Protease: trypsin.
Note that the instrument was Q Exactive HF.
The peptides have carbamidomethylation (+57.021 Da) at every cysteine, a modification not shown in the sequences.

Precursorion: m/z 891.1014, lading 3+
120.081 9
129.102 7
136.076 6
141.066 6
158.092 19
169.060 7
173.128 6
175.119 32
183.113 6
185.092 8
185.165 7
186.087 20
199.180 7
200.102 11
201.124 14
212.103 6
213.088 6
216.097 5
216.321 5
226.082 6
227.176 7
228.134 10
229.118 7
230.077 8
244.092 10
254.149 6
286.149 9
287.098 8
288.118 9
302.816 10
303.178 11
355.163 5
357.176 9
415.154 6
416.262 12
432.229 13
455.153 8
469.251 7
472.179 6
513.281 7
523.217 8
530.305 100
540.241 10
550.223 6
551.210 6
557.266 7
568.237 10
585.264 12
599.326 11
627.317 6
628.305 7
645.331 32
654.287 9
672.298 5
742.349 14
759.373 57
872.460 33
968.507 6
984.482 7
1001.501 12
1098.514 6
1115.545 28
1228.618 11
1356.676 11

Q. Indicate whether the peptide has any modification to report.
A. Yes, namely deamidation on N21.

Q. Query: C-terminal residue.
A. Arginine (R).

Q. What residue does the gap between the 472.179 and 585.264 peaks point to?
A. Delta = 113.085; match: leucine or isoleucine (L/I) (residue mass 113.084).

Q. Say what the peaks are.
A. 175.119 = y1 +R, 303.178 = y2 +Q, 416.262 = y3 +L, 530.305 = y4 +N, 645.331 = y5 +N(+0.98), 759.373 = y6 +N, 872.460 = y7 +I, 1001.501 = y8 +E, 1115.545 = y9 +N, 1228.618 = y10 +L, 1356.676 = y12 +GA, 186.087 = b2 +NA, 415.154 = b4 +ND, 472.179 = b5 +G, 585.264 = b6 +I, 672.298 = b7 +S, 984.482 = b10 +IAQ, 286.149 = y2-NH3, 513.281 = y4-NH3, 628.305 = y5-NH3, 742.349 = y6-NH3, 1098.514 = y9-NH3, 169.060 = b2-NH3, 455.153 = b5-NH3, 568.237 = b6-NH3, 654.287 = b7-H2O, 158.092 = a2, 557.266 = a6, 173.128 = IS-CO internal, 183.113 = IS-H2O internal, 200.102 = AQ internal, 201.124 = IS internal, 216.097 = NE-CO internal, 226.082 = NE-H2O internal, 228.134 = LN internal, 230.077 = ND internal, 244.092 = NE internal, 287.098 = NDG internal, 288.118 = TEG internal, 357.176 = LNE internal

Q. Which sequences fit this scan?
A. NANDGISIAQTTEGALNEINN(+0.98)NLQR, 0.90; or NANDGISIAQTTEGALNEINNN(+0.98)LQR, 0.10

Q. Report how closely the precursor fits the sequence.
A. The theoretical value, m/z 891.1021, yields a relative error of -0.8 ppm.

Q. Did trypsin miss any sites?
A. No site was missed.

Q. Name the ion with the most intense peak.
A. What appears at m/z 530.305 is y4, namely the last 4 residues (NLQR), charge 1+.

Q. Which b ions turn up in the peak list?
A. b2, b4, b5, b6, b7 and b10.